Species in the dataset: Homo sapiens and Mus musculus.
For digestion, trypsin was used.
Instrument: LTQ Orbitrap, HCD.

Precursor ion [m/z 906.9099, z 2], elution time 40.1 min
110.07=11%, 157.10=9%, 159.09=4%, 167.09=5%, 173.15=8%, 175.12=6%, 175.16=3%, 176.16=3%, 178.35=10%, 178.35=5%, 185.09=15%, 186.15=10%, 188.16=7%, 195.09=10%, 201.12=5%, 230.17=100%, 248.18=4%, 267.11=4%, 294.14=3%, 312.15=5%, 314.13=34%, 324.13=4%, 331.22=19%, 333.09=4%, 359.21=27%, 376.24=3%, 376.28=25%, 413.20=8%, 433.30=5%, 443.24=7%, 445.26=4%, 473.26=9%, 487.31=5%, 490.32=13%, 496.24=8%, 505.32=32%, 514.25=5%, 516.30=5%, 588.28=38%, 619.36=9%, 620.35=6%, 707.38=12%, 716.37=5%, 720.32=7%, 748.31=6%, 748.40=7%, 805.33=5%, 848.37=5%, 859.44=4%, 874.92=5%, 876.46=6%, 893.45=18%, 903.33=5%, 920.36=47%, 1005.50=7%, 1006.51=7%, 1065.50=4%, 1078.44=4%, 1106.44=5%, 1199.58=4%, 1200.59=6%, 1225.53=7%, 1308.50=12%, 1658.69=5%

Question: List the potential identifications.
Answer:
1. [TMT6plex]-ENDC[Carbamidomethyl]GDWSDEK[TMT6plex] [very high, 99%]

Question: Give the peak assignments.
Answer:
* 159.09 = Imm-W
* 230.17 = whole tag
* 331.22 = a(1)
* 333.09 = internal DC[Carbamidomethyl]G
* 359.21 = b(1)
* 376.28 = y(1)
* 445.26 = a(2)
* 473.26 = b(2)
* 487.31 = y(2)-H2O
* 505.32 = y(2)
* 588.28 = b(3)
* 620.35 = y(3)
* 707.38 = y(4)
* 720.32 = a(4)
* 748.31 = b(4)
* 805.33 = b(5)
* 893.45 = y(5)
* 903.33 = b(6)-NH3
* 920.36 = b(6)
* 1065.50 = y(7)
* 1078.44 = a(7)
* 1106.44 = b(7)
* 1225.53 = y(8)
* 1308.50 = b(9)

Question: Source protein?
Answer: Sortilin-related receptor (SORL1, Q92673, Homo sapiens), residues 1391 to 1401; it is shared, with other genes numbering 1.

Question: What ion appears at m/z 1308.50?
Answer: The peak at m/z 1308.50 is assigned to b(9), which represents the first 9 residues (ENDCGDWSD), charge 1+.